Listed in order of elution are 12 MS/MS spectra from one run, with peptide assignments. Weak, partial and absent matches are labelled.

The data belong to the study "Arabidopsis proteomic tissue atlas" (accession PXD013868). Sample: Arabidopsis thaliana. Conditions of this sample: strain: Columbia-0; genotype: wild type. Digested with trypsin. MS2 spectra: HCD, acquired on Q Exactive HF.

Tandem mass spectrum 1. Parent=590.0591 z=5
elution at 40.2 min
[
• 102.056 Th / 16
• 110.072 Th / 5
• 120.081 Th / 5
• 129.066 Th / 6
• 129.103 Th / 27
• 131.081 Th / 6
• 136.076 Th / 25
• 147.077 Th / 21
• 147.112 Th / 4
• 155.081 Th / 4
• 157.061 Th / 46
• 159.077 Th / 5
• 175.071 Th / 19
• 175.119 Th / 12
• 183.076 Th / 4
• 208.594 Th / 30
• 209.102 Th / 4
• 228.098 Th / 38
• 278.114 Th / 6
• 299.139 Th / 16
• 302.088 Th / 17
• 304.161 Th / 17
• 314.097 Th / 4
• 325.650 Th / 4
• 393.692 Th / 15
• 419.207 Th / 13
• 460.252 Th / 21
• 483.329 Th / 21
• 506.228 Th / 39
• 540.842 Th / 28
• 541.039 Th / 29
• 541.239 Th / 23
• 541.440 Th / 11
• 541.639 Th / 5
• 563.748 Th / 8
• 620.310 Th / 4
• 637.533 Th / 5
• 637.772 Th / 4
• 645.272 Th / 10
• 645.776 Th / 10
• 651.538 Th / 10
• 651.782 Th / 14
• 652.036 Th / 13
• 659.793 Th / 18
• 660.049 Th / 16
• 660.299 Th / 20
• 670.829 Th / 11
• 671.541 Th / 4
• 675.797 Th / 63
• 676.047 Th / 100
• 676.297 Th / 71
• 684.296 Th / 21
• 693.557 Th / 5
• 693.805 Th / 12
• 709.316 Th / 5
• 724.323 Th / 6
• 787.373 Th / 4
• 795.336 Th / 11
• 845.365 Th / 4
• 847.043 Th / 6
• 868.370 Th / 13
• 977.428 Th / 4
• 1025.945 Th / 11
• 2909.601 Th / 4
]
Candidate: SSAPGGM[Oxidation]YKPSGGYGDKYDYGSRDEER as its M+1 isotope
Match confidence: 85%
Other candidates: SSAP[Oxidation]GGMYKPSGGYGDKYDYGSRDEER as its M+1 isotope - 5%
The doubt is over which residue is modified.
Mods: oxidation on M7
Explained intensity: 44%
Peaks accounted for (first sequence):
* 102.056 = imm E
* 136.076 = imm Y
* 147.077 = a2
* 157.061 = b2-H2O
* 175.071 = b2
* 175.119 = y1
* 208.594 = y3-NH3++
* 228.098 = b3-H2O
* 278.114 = internal-GGY
* 304.161 = y2
* 506.228 = y8++
* 540.842 = y24^5
* 541.039 = y24^5 13C
* 541.239 = y24^5 13C2
* 541.440 = y24^5 13C3
* 563.748 = y9++
* 645.272 = y10++
* 645.776 = y10++ 13C
* 684.296 = y18+++
* 709.316 = y11++
* 795.336 = y13++
* 868.370 = y23+++
* 977.428 = y17++
* 1025.945 = y18++

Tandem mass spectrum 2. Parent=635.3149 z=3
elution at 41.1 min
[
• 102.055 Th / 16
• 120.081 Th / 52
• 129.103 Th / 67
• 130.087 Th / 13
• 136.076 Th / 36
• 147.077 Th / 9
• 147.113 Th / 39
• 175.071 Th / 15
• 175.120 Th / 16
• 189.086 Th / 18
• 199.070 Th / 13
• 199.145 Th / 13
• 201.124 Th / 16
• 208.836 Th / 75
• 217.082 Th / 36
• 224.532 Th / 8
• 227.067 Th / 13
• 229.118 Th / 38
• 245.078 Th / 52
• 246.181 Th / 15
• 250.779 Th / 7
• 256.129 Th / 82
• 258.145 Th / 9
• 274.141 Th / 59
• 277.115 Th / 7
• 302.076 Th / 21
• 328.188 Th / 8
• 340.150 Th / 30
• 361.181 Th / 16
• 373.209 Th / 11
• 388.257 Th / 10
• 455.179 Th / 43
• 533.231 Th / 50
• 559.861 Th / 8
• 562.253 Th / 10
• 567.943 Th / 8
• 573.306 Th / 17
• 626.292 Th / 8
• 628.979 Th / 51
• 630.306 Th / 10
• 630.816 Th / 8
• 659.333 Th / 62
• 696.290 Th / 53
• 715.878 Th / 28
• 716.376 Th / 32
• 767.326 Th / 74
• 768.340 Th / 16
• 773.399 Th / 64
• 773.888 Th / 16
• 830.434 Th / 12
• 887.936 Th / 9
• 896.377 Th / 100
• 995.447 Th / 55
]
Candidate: EDLDLGDKNEEKEAAVK as its M+1 isotope
Match confidence: 99%
Mods: none
Explained intensity: 38%
Peaks accounted for:
* 102.055 = a1
* 129.103 = y1-H2O
* 130.087 = y1-NH3
* 147.113 = y1
* 217.082 = a2
* 227.067 = b2-H2O
* 245.078 = b2
* 246.181 = y2
* 340.150 = b3-H2O
* 388.257 = y4
* 455.179 = b4-H2O
* 573.306 = y10++
* 628.979 = precursor-H2O+++
* 630.816 = y11++
* 659.333 = y12++
* 715.878 = y13++
* 716.376 = y13++ 13C
* 773.399 = y14++

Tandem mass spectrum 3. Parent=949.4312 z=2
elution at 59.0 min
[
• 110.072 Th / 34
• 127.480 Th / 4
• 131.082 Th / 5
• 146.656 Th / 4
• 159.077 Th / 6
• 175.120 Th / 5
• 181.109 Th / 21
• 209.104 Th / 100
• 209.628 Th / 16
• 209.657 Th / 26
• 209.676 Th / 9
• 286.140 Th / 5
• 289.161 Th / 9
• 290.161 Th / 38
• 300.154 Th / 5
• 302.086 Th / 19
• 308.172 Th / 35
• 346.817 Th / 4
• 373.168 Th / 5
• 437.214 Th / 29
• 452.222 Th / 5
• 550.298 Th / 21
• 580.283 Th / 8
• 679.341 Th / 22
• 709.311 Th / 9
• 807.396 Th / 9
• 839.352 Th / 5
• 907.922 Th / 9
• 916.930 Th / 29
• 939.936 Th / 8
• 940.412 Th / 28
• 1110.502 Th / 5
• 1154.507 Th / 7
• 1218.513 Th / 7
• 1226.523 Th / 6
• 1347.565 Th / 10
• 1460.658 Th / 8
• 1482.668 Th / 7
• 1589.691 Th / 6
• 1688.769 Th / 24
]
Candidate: HAVELEQSFM[Oxidation]EGAYNR as its M+1 isotope
Match confidence: 99%
Mods: oxidation on M10
Explained intensity: 76%
Peaks accounted for:
* 110.072 = imm H
* 175.120 = y1
* 181.109 = a2
* 209.104 = b2
* 289.161 = y2
* 290.161 = b3-H2O
* 300.154 = internal-AVE
* 308.172 = b3
* 437.214 = b4
* 452.222 = y3
* 550.298 = b5
* 580.283 = y5
* 679.341 = b6
* 807.396 = b7
* 916.930 = precursor-CH4SO++
* 939.936 = precursor-H2O++
* 940.412 = precursor-NH3++
* 1218.513 = y10
* 1347.565 = y11
* 1460.658 = y12
* 1589.691 = y13
* 1688.769 = y14

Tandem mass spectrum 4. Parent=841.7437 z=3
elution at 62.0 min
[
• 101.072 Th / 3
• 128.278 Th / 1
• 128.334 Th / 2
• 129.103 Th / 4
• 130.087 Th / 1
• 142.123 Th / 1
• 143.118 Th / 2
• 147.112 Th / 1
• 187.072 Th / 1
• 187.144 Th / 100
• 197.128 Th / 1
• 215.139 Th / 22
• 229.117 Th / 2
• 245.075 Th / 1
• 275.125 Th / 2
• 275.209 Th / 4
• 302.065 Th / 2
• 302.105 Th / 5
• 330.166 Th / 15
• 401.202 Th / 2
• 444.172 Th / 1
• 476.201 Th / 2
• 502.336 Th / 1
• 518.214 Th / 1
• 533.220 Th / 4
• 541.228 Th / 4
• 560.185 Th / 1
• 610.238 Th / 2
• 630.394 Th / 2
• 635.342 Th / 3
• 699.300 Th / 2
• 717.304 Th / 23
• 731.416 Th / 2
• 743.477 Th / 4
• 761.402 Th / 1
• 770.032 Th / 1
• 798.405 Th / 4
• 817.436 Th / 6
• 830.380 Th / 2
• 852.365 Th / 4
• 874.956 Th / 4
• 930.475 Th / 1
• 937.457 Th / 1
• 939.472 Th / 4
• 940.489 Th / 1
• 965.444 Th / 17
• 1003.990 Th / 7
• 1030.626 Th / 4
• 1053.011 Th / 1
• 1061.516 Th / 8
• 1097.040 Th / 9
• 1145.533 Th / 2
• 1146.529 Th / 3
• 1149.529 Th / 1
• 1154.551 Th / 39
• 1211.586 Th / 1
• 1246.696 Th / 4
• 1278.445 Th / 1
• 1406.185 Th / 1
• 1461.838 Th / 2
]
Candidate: TIDADEEDGDSKSESSILQNLKK as its M+1 isotope
Match confidence: 99%
Mods: none
Explained intensity: 73%
Peaks accounted for:
* 101.072 = imm Q
* 129.103 = y1-H2O
* 130.087 = y1-NH3
* 147.112 = y1
* 187.072 = internal-DA
* 187.144 = a2
* 197.128 = b2-H2O
* 215.139 = b2
* 229.117 = internal-ID
* 245.075 = internal-DE
* 275.209 = y2
* 330.166 = b3
* 401.202 = b4
* 502.336 = y4
* 630.394 = y5
* 731.416 = y13++
* 743.477 = y6
* 770.032 = y21+++
* 817.436 = y15++
* 874.956 = y16++
* 930.475 = y17-H2O++
* 939.472 = y17++
* 1003.990 = y18++
* 1030.626 = y9
* 1053.011 = y19-NH3++
* 1061.516 = y19++
* 1097.040 = y20++
* 1145.533 = y21-H2O++
* 1154.551 = y21++
* 1246.696 = y11
* 1461.838 = y13

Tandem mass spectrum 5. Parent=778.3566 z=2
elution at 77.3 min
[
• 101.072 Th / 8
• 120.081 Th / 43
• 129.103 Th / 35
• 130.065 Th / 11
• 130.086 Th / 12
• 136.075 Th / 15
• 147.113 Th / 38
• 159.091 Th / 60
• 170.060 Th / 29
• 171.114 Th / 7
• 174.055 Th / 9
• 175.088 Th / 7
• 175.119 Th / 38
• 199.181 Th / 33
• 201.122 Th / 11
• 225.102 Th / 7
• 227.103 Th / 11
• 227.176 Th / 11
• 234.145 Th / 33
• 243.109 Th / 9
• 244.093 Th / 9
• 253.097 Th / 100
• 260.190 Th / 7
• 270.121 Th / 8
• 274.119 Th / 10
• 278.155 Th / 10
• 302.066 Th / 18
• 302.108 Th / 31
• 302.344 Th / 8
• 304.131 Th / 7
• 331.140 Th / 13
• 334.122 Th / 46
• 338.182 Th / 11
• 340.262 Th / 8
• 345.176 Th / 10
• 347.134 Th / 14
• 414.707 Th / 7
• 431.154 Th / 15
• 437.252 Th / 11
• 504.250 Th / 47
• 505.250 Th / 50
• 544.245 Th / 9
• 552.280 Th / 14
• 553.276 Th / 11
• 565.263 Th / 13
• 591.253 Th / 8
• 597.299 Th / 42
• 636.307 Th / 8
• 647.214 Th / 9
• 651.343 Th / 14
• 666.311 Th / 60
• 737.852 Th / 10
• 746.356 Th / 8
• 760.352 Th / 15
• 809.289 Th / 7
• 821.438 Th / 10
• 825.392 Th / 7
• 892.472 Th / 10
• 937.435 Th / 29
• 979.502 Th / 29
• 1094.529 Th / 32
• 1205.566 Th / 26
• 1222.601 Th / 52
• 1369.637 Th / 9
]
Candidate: WM[Oxidation]QDSLITW[Oxidation]ESK
Match confidence: 75%
Peaks accounted for:
* 101.072 = imm Q
* 129.103 = y1-H2O
* 130.086 = y1-NH3
* 147.113 = y1
* 159.091 = imm W
* 234.145 = y2
* 334.122 = b2
* 345.176 = y3-H2O
* 565.263 = y4
* 647.214 = b5-NH3
* 666.311 = y5
* 746.356 = precursor-CH4SO++
* 892.472 = y7
* 979.502 = y8
* 1094.529 = y9
* 1205.566 = y10-NH3
* 1222.601 = y10
* 1369.637 = y11

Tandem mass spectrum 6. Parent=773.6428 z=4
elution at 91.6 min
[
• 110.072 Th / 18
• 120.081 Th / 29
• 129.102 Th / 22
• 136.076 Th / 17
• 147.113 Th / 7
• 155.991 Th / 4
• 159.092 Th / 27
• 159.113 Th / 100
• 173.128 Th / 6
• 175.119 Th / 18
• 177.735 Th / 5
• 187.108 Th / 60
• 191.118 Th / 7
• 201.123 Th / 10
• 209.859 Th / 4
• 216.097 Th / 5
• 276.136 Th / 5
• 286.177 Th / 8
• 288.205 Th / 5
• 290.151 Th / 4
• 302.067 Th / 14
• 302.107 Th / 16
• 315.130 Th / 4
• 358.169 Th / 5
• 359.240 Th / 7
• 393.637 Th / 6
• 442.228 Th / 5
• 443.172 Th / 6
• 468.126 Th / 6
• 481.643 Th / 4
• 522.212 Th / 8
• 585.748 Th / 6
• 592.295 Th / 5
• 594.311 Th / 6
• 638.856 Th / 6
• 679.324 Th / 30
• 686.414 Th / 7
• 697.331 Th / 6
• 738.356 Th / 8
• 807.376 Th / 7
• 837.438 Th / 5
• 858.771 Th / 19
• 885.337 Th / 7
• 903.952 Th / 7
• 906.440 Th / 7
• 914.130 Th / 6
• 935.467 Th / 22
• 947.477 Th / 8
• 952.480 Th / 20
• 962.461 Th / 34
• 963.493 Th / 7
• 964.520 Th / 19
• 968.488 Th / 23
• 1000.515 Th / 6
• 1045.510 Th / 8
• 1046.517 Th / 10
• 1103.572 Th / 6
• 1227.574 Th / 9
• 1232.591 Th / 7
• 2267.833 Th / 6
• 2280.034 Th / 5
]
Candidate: SVVTEPHHIWPSLTDDQWM[Oxidation]KVEVALR as its M+2 isotope
Match confidence: 75%
Other candidates: SVVTEPHHIWPSLTDDQW[Oxidation]MKVEVALR as its M+2 isotope - 10%
The doubt is over which residue is modified.
Peaks accounted for (first sequence):
* 110.072 = imm H
* 159.092 = imm W
* 159.113 = a2
* 173.128 = internal-VT-CO
* 175.119 = y1
* 187.108 = b2
* 201.123 = internal-VT
* 276.136 = internal-M[Oxidation]K
* 286.177 = b3
* 288.205 = y2
* 359.240 = y3
* 686.414 = y6
* 858.771 = y21+++
* 903.952 = y15++
* 935.467 = y23+++
* 952.480 = y16++
* 968.488 = y24+++
* 1000.515 = b9
* 1045.510 = y17++

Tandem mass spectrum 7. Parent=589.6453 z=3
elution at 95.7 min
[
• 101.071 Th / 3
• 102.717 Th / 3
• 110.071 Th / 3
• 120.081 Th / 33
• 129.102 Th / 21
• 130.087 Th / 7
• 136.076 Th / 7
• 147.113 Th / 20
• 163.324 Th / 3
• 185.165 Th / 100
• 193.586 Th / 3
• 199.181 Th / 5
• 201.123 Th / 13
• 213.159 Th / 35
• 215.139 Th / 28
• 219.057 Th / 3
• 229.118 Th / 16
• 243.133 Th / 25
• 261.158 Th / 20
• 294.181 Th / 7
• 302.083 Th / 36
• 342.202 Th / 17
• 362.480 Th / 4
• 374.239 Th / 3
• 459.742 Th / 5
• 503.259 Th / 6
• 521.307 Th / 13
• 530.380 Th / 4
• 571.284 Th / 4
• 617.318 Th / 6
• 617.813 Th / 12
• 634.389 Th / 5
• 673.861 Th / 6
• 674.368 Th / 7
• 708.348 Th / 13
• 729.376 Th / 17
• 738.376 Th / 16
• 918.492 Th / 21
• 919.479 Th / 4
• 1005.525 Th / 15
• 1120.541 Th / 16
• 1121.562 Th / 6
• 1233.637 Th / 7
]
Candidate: unknown

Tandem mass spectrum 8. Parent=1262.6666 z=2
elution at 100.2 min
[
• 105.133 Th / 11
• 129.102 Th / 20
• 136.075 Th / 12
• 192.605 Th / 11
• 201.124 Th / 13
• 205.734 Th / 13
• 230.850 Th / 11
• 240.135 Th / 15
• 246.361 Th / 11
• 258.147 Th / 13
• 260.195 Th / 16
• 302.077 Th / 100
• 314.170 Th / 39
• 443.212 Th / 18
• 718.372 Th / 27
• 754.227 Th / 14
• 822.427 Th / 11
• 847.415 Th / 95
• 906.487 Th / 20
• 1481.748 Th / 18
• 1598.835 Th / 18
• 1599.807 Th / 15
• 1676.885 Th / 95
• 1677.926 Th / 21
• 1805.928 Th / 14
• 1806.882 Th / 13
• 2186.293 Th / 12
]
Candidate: DVVEKFEPVGGEITVTYESAILK as its M+1 isotope
Match confidence: 90%
Mods: none
Explained intensity: 55%
Peaks accounted for:
* 129.102 = y1-H2O
* 136.075 = imm Y
* 260.195 = y2
* 314.170 = b3
* 443.212 = b4
* 718.372 = b6
* 847.415 = b7
* 906.487 = y8-H2O
* 1599.807 = b15
* 1676.885 = y16
* 1805.928 = y17

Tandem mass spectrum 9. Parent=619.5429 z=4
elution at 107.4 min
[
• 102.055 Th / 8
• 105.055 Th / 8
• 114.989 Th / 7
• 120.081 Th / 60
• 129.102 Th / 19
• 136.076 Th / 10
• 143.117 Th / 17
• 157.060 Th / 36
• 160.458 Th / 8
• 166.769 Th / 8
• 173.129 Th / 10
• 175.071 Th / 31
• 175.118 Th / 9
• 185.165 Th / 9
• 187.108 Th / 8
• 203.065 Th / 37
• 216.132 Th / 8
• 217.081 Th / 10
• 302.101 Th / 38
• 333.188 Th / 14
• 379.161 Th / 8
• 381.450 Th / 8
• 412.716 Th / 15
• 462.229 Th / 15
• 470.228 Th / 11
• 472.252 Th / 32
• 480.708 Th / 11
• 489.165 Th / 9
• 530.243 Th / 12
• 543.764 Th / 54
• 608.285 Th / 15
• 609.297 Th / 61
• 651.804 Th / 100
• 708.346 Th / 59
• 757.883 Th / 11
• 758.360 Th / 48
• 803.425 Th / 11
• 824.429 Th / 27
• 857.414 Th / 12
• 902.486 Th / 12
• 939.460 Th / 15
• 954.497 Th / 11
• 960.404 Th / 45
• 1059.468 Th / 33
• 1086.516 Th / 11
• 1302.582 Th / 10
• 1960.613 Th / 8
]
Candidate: SDLRPM[Oxidation]EDVLSEFDSKFESAR as its M+1 isotope
Match confidence: 98%
Mods: oxidation on M6
Explained intensity: 71%
Peaks accounted for:
* 102.055 = imm E
* 120.081 = imm F
* 175.071 = a2
* 175.118 = y1
* 203.065 = b2
* 216.132 = internal-SK
* 217.081 = internal-SE
* 333.188 = y3
* 412.716 = y7++
* 462.229 = y4
* 470.228 = y8++
* 472.252 = b4
* 480.708 = b8++
* 489.165 = internal-PM[Oxidation]ED
* 530.243 = b9++
* 543.764 = y9++
* 608.285 = y10++
* 609.297 = y5
* 651.804 = y11++
* 708.346 = y12++
* 757.883 = y13++
* 824.429 = y7
* 939.460 = y8
* 960.404 = b8
* 1059.468 = b9
* 1086.516 = y9
* 1302.582 = y11

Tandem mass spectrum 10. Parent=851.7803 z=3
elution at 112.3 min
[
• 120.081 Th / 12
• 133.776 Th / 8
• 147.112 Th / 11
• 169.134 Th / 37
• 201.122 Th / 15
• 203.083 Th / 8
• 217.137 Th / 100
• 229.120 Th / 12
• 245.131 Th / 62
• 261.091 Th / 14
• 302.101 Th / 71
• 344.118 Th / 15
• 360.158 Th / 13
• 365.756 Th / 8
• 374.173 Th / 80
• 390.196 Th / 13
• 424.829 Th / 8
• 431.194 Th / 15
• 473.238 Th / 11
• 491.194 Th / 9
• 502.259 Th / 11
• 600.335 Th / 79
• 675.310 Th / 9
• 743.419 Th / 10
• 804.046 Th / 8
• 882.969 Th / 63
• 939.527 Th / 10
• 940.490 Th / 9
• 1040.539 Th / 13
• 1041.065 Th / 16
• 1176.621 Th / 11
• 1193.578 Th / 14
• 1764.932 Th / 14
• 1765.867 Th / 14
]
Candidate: IMEVMAIPFLTIHENNVPINEK as its M+1 isotope
Match confidence: 90%
Mods: none
Explained intensity: 69%
Peaks accounted for:
* 120.081 = imm F
* 147.112 = y1
* 203.083 = internal-MA
* 217.137 = a2
* 245.131 = b2
* 261.091 = internal-ME
* 360.158 = internal-MEV
* 374.173 = b3
* 390.196 = y3
* 431.194 = internal-EVMA
* 473.238 = b4
* 491.194 = internal-MEVM
* 600.335 = y5
* 675.310 = b6
* 882.969 = y15++
* 939.527 = y16++
* 1040.539 = y18++
* 1193.578 = y10
* 1764.932 = y15

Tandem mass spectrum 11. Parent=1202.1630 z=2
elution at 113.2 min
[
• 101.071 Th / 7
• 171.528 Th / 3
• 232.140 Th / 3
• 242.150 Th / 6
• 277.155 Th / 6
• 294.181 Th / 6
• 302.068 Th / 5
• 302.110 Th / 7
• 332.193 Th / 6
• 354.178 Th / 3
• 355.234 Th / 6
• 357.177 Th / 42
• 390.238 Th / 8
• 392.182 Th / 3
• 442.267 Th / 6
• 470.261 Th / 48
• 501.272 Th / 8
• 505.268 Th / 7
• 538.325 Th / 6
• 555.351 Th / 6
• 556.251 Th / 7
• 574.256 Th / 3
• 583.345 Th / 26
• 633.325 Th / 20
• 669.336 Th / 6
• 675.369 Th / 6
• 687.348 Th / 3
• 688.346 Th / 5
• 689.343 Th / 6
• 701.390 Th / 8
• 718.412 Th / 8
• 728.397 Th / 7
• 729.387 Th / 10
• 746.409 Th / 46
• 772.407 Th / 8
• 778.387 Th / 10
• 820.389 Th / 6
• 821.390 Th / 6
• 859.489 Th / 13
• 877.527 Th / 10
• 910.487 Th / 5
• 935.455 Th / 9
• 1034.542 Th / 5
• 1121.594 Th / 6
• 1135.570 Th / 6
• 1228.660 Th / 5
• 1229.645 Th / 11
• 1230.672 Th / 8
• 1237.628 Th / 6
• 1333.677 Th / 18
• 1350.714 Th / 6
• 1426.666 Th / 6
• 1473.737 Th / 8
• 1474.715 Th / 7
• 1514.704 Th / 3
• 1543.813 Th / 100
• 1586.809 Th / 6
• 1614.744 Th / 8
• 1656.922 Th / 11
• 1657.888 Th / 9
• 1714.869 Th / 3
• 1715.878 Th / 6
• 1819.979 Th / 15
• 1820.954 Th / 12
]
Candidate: LDQLIYIPLPDEDSRLNIFK as its M+1 isotope
Match confidence: 90%
Mods: none
Explained intensity: 58%
Peaks accounted for:
* 101.071 = imm Q
* 242.150 = internal-QL
* 277.155 = y2-NH3
* 294.181 = y2
* 355.234 = internal-QLI
* 357.177 = b3
* 390.238 = y3-NH3
* 442.267 = a4
* 470.261 = b4
* 555.351 = a5
* 583.345 = b5
* 718.412 = a6
* 728.397 = b6-H2O
* 729.387 = b6-NH3
* 746.409 = b6
* 772.407 = y13++
* 859.489 = b7
* 877.527 = y7
* 910.487 = y15++
* 1121.594 = y9
* 1333.677 = y11
* 1543.813 = y13

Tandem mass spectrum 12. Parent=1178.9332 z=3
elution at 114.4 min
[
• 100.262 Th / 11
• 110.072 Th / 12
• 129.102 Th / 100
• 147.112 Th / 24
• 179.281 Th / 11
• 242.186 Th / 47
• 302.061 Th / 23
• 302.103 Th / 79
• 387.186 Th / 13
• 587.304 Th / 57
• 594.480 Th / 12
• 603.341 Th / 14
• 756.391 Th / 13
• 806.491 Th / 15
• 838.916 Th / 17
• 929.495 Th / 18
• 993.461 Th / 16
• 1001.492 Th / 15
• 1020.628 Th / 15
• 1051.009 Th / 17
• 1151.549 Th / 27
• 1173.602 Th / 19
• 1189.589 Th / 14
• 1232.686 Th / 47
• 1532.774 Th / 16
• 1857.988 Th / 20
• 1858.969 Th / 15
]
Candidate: LKTEN[Deamidated]GFSDQAISFHPLDVSNPDTIASLAAFVK as its M+1 isotope
Match confidence: 90%
Mods: deamidation on N5
Explained intensity: 60%
Peaks accounted for:
* 110.072 = imm H
* 129.102 = y1-H2O
* 147.112 = y1
* 242.186 = b2
* 587.304 = b5
* 806.491 = y8
* 929.495 = y18++
* 993.461 = b9
* 1001.492 = b18++
* 1051.009 = b19++
* 1151.549 = b21++
* 1232.686 = y12
* 1857.988 = y18